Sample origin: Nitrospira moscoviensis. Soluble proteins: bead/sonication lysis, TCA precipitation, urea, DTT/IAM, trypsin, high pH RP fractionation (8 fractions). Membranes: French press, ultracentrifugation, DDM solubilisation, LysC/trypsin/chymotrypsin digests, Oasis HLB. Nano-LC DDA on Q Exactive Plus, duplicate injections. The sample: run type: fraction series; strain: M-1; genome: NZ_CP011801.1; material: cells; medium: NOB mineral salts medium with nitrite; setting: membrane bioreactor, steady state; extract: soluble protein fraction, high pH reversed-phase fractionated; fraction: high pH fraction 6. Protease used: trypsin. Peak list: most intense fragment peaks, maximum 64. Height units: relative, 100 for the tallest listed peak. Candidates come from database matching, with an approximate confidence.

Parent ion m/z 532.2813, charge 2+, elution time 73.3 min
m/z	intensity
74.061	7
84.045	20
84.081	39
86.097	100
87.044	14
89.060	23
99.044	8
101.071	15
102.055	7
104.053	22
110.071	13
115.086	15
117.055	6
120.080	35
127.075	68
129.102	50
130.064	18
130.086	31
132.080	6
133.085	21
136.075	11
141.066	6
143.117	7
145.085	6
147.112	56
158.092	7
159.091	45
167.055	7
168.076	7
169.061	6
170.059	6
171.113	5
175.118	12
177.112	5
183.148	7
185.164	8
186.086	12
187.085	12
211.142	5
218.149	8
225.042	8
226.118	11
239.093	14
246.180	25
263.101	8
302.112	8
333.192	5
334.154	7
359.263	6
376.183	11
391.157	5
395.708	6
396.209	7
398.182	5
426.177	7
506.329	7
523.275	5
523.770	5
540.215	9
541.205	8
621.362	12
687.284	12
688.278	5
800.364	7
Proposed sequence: QGAWDFLVK
Confidence in the match: 99%
Modified residues: none | Error: -1.7 ppm | Bond coverage: 6 of 8 | Source protein: Transcriptional regulatory protein ZraR (zraR, A0A0K2GBJ1) | Location: 93-101 | Species: Nitrospira moscoviensis | Measured neutral mass: 1062.548 Da | Order not fixed by the main ion series: Q1-G2, A3-W4
Fragment matches:
74.061	7	?
84.045	20	Q-17 immonium
84.081	39	K-17 immonium
86.097	100	L/I immonium
87.044	14	?
89.060	23	?
99.044	8	?
101.071	15	a1
102.055	7	?
104.053	22	?
110.071	13	?
115.086	15	?
117.055	6	?
120.080	35	F immonium
127.075	68	?
129.102	50	y1-18
130.064	18	?
130.086	31	y1-17
132.080	6	?
133.085	21	?
136.075	11	?
141.066	6	?
143.117	7	?
145.085	6	?
147.112	56	y1
158.092	7	a2
159.091	45	W immonium
167.055	7	?
168.076	7	b2-18
169.061	6	b2-17
170.059	6	?
171.113	5	?
175.118	12	?
177.112	5	?
183.148	7	?
185.164	8	?
186.086	12	b2
187.085	12	?
211.142	5	?
218.149	8	?
225.042	8	?
226.118	11	?
239.093	14	?
246.180	25	y2
263.101	8	internal DF
302.112	8	internal WD
333.192	5	?
334.154	7	?
359.263	6	y3
376.183	11	internal DFL
391.157	5	?
395.708	6	y6-17^2+
396.209	7	?
398.182	5	?
426.177	7	b4-17
506.329	7	y4
523.275	5	precursor-18^2+
523.770	5	precursor-17^2+
540.215	9	b5-18
541.205	8	b5-17
621.362	12	y5
687.284	12	b6-18
688.278	5	?
800.364	7	b7-18